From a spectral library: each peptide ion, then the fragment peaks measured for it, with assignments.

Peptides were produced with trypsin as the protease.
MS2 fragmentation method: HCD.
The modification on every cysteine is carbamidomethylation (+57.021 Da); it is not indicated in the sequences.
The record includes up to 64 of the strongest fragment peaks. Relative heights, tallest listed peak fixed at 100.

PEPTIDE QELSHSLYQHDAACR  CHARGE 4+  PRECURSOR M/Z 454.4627
592.2517; 100 <y5>
477.2245; 93 <y4>
209.1038; 80
535.2371; 78
451.2056; 78
307.1440; 61
136.0762; 53 <imm(Y)>
187.1081; 52
356.2115; 51
308.1174; 51
506.3092; 50
729.3109; 47 <y6>
556.2893; 41
225.0986; 40
407.2418; 40
175.1192; 36 <y1>
598.2747; 34
692.3834; 33
601.3057; 33
610.7773; 31 <y10²⁺>
308.1736; 31
672.3448; 28
711.4175; 28
406.1864; 28 <y3>
438.1847; 25
365.1586; 25 <y6²⁺>
500.2576; 25
173.1288; 24
275.1443; 24
147.1130; 24
510.7207; 23 <y8²⁺>
712.3152; 23
482.2175; 22 <y12³⁺>
181.1105; 22
420.6770; 22 <y7-NH3²⁺>
129.1026; 21
743.3802; 21
195.0758; 21
593.2424; 20
337.1613; 20
325.0811; 20
268.1219; 20
353.0763; 20
619.3950; 19
262.1301; 18
212.1033; 18
614.3607; 17
591.2744; 17
213.0872; 17
280.1409; 17
725.3705; 16
133.0435; 16 <imm(C(cam))>
289.1365; 16 <b5-H2O²⁺>
676.3826; 16
332.6566; 16 <b6-H2O²⁺>
580.3104; 15
171.1129; 15
579.2980; 15
857.3646; 15 <y7>
690.3329; 14
570.2836; 14
389.1280; 13
476.2154; 13
244.1663; 13
Conf.: 0.99

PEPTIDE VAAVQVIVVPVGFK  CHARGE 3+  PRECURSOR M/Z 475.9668
547.3243; 100 <y5>
173.1287; 44
351.2033; 33 <y3>
588.3470; 33
469.2776; 31 <b5>
745.4612; 31 <y7>
341.2185; 29 <b4>
136.0759; 27
242.1502; 27 <b3>
404.2257; 26
171.1130; 24 <b2>
568.3458; 24 <b6>
646.3929; 24 <y6>
143.1182; 22 <a2>
120.0811; 21 <imm(F)>
197.1287; 21 <int(VP)>
228.1347; 20 <int(VQ)>
169.1338; 20 <int(VP-CO)>
517.3092; 19
147.1129; 18 <y1>
254.1503; 17 <int(PVG)>
299.1719; 16 <int(AVQ)>
373.2237; 16
101.0715; 14 <imm(Q)>
333.1885; 14
129.1024; 13 <y1-H2O>
370.2086; 13 <int(AAVQ)>
401.2189; 12 <int(PVGF)>
274.1654; 12 <y5²⁺>
239.0953; 12
398.2399; 11 <int(AVQV)>
175.1192; 11
450.2720; 10 <y4>
201.1236; 10
283.1442; 10
313.2245; 10 <a4>
858.5471; 9 <y8>
213.1600; 9 <int(VI)>
452.2449; 9
185.1652; 9 <int(VI-CO)>
294.1820; 8 <y2>
171.1490; 8 <int(VV-CO)>
130.0866; 7 <y1-NH3>
327.2027; 7 <int(VQV)>
299.0619; 7
681.4323; 7 <b7>
225.0436; 7
295.1036; 7
157.1335; 6
369.1228; 6
701.4324; 6
424.2537; 6
529.3178; 6
441.2839; 6 <a5>
296.1960; 6 <int(VVP)>
199.1444; 5 <int(VV)>
167.0556; 5
311.1391; 5
582.3642; 5
200.1384; 5 <int(VQ-CO)>
440.2892; 5 <int(VQVI)>
235.1420; 5
353.2198; 5 <int(VPVG)>
316.1622; 5
Conf.: 0.99